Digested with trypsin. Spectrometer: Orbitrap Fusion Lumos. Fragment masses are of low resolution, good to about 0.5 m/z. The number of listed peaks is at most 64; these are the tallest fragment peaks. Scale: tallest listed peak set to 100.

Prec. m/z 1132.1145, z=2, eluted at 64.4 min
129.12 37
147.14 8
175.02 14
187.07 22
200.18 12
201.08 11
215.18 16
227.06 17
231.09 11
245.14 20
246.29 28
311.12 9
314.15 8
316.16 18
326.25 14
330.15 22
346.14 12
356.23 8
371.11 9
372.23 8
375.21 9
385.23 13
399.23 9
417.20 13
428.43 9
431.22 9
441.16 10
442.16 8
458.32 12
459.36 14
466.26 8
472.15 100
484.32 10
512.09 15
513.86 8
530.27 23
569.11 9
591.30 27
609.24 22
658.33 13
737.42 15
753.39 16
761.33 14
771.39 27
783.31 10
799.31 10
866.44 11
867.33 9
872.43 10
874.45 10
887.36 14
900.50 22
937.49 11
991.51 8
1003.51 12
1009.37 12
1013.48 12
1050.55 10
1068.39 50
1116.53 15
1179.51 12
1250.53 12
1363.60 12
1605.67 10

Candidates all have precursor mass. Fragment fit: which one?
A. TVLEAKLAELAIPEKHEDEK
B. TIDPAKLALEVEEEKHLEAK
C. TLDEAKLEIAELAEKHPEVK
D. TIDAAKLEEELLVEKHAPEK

C, namely TLDEAKLEIAELAEKHPEVK.

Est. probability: 0.99
What each peak is: 129.12 (y(1)-H2O); 147.14 (y(1)); 187.07 (a(2)); 215.18 (b(2)); 246.29 (y(2)); 330.15 (b(3)); 375.21 (y(3)); 431.22 (a(4)); 441.16 (b(4)-H2O); 459.36 (b(4)); 472.15 (y(4)); 530.27 (b(5)); 591.30 (y(5)-H2O); 609.24 (y(5)); 658.33 (b(6)); 737.42 (y(6)); 753.39 (b(7)-H2O); 771.39 (b(7)); 866.44 (y(7)); 872.43 (a(8)); 900.50 (b(8)); 937.49 (y(8)); 1013.48 (b(9)); 1050.55 (y(9)); 1179.51 (y(10))